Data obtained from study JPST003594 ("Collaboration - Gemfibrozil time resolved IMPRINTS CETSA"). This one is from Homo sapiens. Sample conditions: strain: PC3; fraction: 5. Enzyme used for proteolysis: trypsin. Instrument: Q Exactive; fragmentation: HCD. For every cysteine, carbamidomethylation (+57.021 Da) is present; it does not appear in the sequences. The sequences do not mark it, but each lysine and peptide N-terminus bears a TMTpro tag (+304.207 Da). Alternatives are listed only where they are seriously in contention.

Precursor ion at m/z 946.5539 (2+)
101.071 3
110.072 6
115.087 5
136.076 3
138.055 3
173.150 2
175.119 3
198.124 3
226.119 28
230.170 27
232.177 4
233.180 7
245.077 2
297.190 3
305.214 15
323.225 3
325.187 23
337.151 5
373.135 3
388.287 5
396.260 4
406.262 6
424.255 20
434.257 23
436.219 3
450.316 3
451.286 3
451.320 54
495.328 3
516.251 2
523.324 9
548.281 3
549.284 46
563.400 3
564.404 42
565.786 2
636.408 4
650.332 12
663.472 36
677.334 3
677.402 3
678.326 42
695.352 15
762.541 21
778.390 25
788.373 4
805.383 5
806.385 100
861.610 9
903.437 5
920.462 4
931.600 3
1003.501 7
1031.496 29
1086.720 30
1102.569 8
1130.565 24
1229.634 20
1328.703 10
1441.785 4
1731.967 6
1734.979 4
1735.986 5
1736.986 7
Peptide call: EDEQPQVVVLK (confidence 99%)
Chemical formula: C72[13C]14H144N16[15N]4O26; Monoisotopic mass: 1891.0912 Da; Intensity explained: 81%; Bond coverage: 10 of 10; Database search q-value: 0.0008; Observed mass: 1891.093 Da; Order taken from the database: none
What each peak is: y1 = 451.320 | y2 = 564.404 | y3 = 663.472 | y4 = 762.541 | y5 = 861.610 | y7 = 1086.720 | b1 = 434.257 | b2 = 549.284 | b3 = 678.326 | b4 = 806.385 | b5 = 903.437 | b6 = 1031.496 | b7 = 1130.565 | b8 = 1229.634 | b9 = 1328.703 | b10 = 1441.785 | b4-H2O = 788.373 | a1 = 406.262 | a3 = 650.332 | a4 = 778.390 | a6 = 1003.501 | a7 = 1102.569 | QP-CO internal = 198.124 | QP internal = 226.119 | DE internal = 245.077 | PQV internal = 325.187 | DEQ internal = 373.135 | PQVV internal = 424.255 | PQVVV internal = 523.324 | PQVVVL internal = 636.408 | Q immonium = 101.071 | intact tag = 305.214